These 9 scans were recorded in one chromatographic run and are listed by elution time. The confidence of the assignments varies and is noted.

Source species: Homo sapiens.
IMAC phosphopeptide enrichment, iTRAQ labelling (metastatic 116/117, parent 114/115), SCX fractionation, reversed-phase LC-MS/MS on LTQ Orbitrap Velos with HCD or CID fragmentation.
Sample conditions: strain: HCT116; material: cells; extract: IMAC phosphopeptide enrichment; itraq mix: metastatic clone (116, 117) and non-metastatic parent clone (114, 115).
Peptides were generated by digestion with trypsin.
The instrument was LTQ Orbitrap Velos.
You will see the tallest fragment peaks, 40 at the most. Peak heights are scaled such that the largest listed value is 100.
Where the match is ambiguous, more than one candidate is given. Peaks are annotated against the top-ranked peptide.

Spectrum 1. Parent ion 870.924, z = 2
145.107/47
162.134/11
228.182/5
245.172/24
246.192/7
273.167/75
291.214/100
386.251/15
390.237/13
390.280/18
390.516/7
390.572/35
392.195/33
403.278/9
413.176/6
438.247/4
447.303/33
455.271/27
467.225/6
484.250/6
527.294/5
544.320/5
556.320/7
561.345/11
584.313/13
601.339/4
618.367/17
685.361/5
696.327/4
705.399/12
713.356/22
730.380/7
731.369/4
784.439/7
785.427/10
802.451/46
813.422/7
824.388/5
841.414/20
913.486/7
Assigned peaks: y(1) = 291.214, y(2) = 390.280, y(3) = 447.303, y(4) = 561.345, y(5) = 618.367, y(6) = 705.399, y(7) = 802.451, b(1) = 273.167, b(2) = 386.251, y(4)-NH3 = 544.320, y(5)-NH3 = 601.339, y(7)-H2O = 784.439, y(7)-NH3 = 785.427, y(8)-NH3 = 913.486, b(3)-H3PO4 = 455.271, b(4)-H3PO4 = 584.313, b(5)-H3PO4 = 713.356, b(6)-H3PO4 = 841.414, a(1) = 245.172, int(PSGNG) = 413.176, tag ion = 145.107
Possible sequences: {"[iTRAQ4plex]-QLS[Phospho]EEQPSGNGVK[iTRAQ4plex]": "99%"}
Calculated monoisotopic mass: 1739.8335 Da; Intensity explained: 74%; From protein: mRNA (2'-O-methyladenosine-N(6)-)-methyltransferase (PCIF1, Q9H4Z3); Observed mass: 1739.833 Da; Order not fixed by the main ion series: S3-Q6

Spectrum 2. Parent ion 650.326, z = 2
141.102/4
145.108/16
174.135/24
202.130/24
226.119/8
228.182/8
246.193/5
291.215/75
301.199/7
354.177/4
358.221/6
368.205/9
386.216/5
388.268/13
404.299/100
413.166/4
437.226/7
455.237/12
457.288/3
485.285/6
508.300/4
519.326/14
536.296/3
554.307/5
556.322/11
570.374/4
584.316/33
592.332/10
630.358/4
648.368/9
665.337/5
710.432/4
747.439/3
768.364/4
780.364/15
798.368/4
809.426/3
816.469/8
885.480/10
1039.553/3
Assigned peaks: y(1) = 291.215, y(2) = 404.299, y(3) = 519.326, y(4) = 648.368, y(5) = 747.439, b(1) = 202.130, b(3) = 386.216, y(4)-H2O = 630.358, b(3)-H2O = 368.205, b(4)-H3PO4 = 455.237, b(5)-H3PO4 = 554.307, b(7)-H3PO4 = 798.368, a(1) = 174.135, a(3) = 358.221, tag ion = 145.108
Possible sequences: {"[iTRAQ4plex]-GPSS[Phospho]VEDIK[iTRAQ4plex]": "95%"}
Calculated monoisotopic mass: 1298.6363 Da; Intensity explained: 62%; From protein: Nucleophosmin (NPM1, P06748); Observed mass: 1298.637 Da; Order not fixed by the main ion series: P2-S3

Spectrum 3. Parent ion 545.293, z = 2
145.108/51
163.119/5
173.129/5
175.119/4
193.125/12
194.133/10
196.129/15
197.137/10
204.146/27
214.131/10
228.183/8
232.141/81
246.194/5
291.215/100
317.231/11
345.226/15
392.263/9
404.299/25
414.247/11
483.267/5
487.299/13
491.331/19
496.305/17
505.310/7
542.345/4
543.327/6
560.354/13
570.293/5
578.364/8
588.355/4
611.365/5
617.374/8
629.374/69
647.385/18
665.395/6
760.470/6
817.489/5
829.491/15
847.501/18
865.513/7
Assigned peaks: y(1) = 291.215, y(2) = 404.299, y(3) = 491.331, y(4) = 578.364, b(1) = 232.141, b(2) = 345.226, y(4)-H2O = 560.354, y(5)-H3PO4 = 647.385, y(6)-H3PO4 = 760.470, b(3)-H3PO4 = 414.247, a(1) = 204.146, a(2) = 317.231, prec-H3PO4^2+ = 496.305, tag ion = 145.108
Possible sequences: {"[iTRAQ4plex]-SIS[Phospho]SSLK[iTRAQ4plex]": "45%", "[iTRAQ4plex]-SLS[Phospho]SSLK[iTRAQ4plex]": "45%", "[iTRAQ4plex]-SISS[Phospho]SLK[iTRAQ4plex]": "10%"}
Observed mass: 1088.571 Da

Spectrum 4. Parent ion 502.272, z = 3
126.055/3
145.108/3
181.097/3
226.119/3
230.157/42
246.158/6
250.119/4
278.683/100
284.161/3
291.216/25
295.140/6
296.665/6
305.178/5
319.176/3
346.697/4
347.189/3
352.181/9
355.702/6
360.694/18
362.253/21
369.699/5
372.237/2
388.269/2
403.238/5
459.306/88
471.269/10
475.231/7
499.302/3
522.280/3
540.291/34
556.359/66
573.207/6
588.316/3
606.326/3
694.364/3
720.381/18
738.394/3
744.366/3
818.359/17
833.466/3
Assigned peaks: y(1) = 291.216, y(2) = 362.253, y(3) = 459.306, y(3)^2+ = 230.157, y(4) = 556.359, y(4)^2+ = 278.683, b(1) = 246.158, b(3) = 471.269, b(4)-H3PO4 = 540.291, b(6)-H3PO4 = 738.394, b(6)-H2O = 818.359, int(PQ) = 226.119
Possible sequences: {"[iTRAQ4plex]-TPQS[Phospho]PTLPPAK[iTRAQ4plex]": "99%"}
Calculated monoisotopic mass: 1503.7942 Da; Intensity explained: 74%; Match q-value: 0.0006; From protein: Coxsackievirus and adenovirus receptor (CXADR, P78310); Observed mass: 1503.794 Da; Order not fixed by the main ion series: P2-Q3, S4-L7

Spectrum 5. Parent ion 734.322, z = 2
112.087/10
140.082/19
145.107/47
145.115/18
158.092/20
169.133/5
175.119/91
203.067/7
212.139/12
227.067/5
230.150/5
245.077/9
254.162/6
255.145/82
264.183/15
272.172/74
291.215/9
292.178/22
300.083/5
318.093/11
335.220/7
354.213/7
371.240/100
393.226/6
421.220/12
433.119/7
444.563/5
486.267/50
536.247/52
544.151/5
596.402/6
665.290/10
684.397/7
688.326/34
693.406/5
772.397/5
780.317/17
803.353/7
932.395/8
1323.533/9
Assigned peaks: y(1) = 175.119, y(2) = 272.172, y(3) = 371.240, y(4) = 486.267, y(6) = 688.326, y(7) = 803.353, y(8) = 932.395, b(1) = 292.178, b(2) = 421.220, b(3) = 536.247, b(4) = 665.290, b(5) = 780.317, y(1)-NH3 = 158.092, y(2)-H2O = 254.162, y(2)-NH3 = 255.145, y(3)-NH3 = 354.213, a(1) = 264.183, a(2) = 393.226, int(DS) = 203.067, int(ED-H2O) = 227.067, int(ED) = 245.077, int(DSD-H2O) = 300.083, int(DSD) = 318.093, int(DSDD) = 433.119, Imm-R-NH3 = 112.087
Possible sequences: {"[iTRAQ4plex]-FEDEDSDDVPR": "99%"}
Calculated monoisotopic mass: 1466.6283 Da; Intensity explained: 80%; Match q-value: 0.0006; From protein: RNA-binding protein 25 (RBM25, P49756); Observed mass: 1466.629 Da; Order not fixed by the main ion series: S6-D7

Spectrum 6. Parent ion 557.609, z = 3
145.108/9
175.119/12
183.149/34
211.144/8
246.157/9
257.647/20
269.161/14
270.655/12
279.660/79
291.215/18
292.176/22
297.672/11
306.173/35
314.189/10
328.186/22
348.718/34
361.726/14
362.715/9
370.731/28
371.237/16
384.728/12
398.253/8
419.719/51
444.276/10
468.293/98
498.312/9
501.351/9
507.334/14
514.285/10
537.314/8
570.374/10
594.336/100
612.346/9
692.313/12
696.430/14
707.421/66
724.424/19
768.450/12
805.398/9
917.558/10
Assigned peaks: y(1) = 175.119, y(3) = 371.237, y(4) = 468.293, y(6) = 692.313, y(7) = 805.398, y(5)-H3PO4 = 537.314, y(5)-H3PO4^2+ = 269.161, y(6)-H3PO4 = 594.336, y(6)-H3PO4^2+ = 297.672, y(7)-H3PO4 = 707.421, y(9)-H3PO4 = 917.558, b(4)-H3PO4^2+ = 279.660, b(5)-H3PO4^2+ = 328.186, b(6)-H3PO4 = 768.450, b(6)-H3PO4^2+ = 384.728, int(PI-CO) = 183.149, int(PI) = 211.144, tag ion = 145.108
Possible sequences: {"[iTRAQ4plex]-RSTS[Phospho]PIIGS[Phospho]PPVR": "90%", "[iTRAQ4plex]-RST[Phospho]SPIIGS[Phospho]PPVR": "5%"}
Positional isomers that this scan does not fully resolve.
Calculated monoisotopic mass: 1669.8076 Da; Intensity explained: 59%; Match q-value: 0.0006; From protein: Protein PAT1 homolog 1 (PATL1, Q86TB9); Observed mass: 1669.805 Da; Order not fixed by the main ion series: R1-I6, G8-S9, P11-V12

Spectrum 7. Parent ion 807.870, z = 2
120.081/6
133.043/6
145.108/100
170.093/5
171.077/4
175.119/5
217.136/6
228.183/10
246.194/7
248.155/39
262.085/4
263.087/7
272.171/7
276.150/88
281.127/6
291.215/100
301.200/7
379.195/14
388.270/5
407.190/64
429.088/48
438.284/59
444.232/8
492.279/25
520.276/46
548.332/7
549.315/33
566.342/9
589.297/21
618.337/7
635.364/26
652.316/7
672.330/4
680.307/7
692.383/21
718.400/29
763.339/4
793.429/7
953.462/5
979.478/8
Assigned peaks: y(1) = 291.215, y(2) = 438.284, y(3) = 566.342, b(1) = 276.150, b(2) = 407.190, b(3) = 520.276, b(4) = 680.307, y(3)-H2O = 548.332, y(3)-NH3 = 549.315, y(4)-H3PO4 = 635.364, b(5)-H2O = 763.339, a(1) = 248.155, a(2) = 379.195, a(3) = 492.279, int(C[Carbamidomethyl]T) = 262.085, Imm-F = 120.081, Imm-C(cam) = 133.043, tag ion = 145.108
Possible sequences: {"[iTRAQ4plex]-MMLC[Carbamidomethyl]TTS[Phospho]QFK[iTRAQ4plex]": "80%", "[iTRAQ4plex]-MMLC[Carbamidomethyl]T[Phospho]TSQFK[iTRAQ4plex]": "15%", "[iTRAQ4plex]-MMLC[Carbamidomethyl]TT[Phospho]SQFK[iTRAQ4plex]": "5%"}
Positional isomers that this scan does not fully resolve.
From protein: CWF19-like protein 1 (CWF19L1, Q69YN2); Observed mass: 1613.725 Da

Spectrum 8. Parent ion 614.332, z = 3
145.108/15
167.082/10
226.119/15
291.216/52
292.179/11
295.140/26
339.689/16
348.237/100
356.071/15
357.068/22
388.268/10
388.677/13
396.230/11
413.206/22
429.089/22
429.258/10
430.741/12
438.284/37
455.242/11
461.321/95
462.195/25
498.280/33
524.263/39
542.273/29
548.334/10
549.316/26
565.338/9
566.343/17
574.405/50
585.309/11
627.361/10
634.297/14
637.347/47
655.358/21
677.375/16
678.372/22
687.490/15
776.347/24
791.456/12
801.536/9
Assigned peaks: y(1) = 291.216, y(2) = 348.237, y(3) = 461.321, y(4) = 574.405, y(5) = 687.490, y(6) = 801.536, b(3) = 429.258, b(4)-H3PO4 = 498.280, b(6)-H2O = 776.347, tag ion = 145.108
Possible sequences: {"[iTRAQ4plex]-VANS[Phospho]PTM[Oxidation]VNLLLGK[iTRAQ4plex]": "99%"}
Calculated monoisotopic mass: 1839.9773 Da; Intensity explained: 42%; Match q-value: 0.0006; From protein: Ankyrin repeat domain-containing protein 11 (ANKRD11, Q6UB99); Observed mass: 1839.974 Da; Order not fixed by the main ion series: V1-N3, S4-V8

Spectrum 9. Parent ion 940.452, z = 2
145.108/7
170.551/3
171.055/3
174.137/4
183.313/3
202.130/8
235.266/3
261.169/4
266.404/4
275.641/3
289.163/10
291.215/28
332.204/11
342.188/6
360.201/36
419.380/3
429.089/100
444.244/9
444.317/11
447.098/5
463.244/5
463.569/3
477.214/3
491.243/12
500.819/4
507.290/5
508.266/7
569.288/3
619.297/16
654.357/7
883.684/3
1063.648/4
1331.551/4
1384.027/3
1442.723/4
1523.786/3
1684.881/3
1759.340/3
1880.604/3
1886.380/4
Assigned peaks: y(1) = 291.215, y(3) = 507.290, y(4) = 654.357, b(1) = 202.130, b(2) = 289.163, b(3) = 360.201, b(4) = 491.243, b(5) = 619.297, b(3)-H2O = 342.188, a(1) = 174.137, a(2) = 261.169, a(3) = 332.204, a(4) = 463.244, int(VS[Phospho]PL) = 477.214, tag ion = 145.108
Possible sequences: {"[iTRAQ4plex]-GSAMQVS[Phospho]PLMFTDK[iTRAQ4plex]": "99%"}
Calculated monoisotopic mass: 1878.8864 Da; Intensity explained: 45%; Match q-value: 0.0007; From protein: Lipopolysaccharide-responsive and beige-like anchor protein (LRBA, P50851); Observed mass: 1878.889 Da; Order not fixed by the main ion series: V6-M10, T12-D13